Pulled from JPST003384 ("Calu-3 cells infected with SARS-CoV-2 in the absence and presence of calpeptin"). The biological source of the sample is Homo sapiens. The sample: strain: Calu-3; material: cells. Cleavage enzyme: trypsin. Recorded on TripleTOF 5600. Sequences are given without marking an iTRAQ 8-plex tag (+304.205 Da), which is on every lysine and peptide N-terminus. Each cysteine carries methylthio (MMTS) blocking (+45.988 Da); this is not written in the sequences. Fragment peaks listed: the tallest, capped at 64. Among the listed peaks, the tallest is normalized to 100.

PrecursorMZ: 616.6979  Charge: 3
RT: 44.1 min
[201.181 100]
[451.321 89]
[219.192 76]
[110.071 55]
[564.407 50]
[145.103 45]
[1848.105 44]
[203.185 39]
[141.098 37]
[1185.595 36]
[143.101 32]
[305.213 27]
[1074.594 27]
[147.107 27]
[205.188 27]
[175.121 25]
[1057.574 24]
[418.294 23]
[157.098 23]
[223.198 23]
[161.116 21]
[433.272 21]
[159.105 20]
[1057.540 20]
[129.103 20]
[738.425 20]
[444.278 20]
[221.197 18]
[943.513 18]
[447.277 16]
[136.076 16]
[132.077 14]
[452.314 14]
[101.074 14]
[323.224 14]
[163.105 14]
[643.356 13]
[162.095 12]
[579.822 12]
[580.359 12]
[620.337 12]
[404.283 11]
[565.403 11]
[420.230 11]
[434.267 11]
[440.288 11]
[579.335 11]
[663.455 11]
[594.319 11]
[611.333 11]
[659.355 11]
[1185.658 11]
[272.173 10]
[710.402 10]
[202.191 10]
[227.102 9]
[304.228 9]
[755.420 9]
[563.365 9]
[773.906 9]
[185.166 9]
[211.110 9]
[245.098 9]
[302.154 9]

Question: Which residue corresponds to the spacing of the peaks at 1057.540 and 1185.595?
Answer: Between the peaks lies a gap of 128.055, matching glutamine (Q), for which the residue mass is 128.059.

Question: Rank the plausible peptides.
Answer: RFFMGNQVLK
Match probability: 98%

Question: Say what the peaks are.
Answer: 305.213 = intact tag | 451.321 = y1 | 564.407 = y2 | 738.425 = b3-NH3 | 943.513 = b5 | 1057.540 = b6 | 1185.595 = b7

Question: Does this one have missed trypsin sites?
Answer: Missed after R1; count 1.

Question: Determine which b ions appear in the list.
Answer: b5, b6 and b7.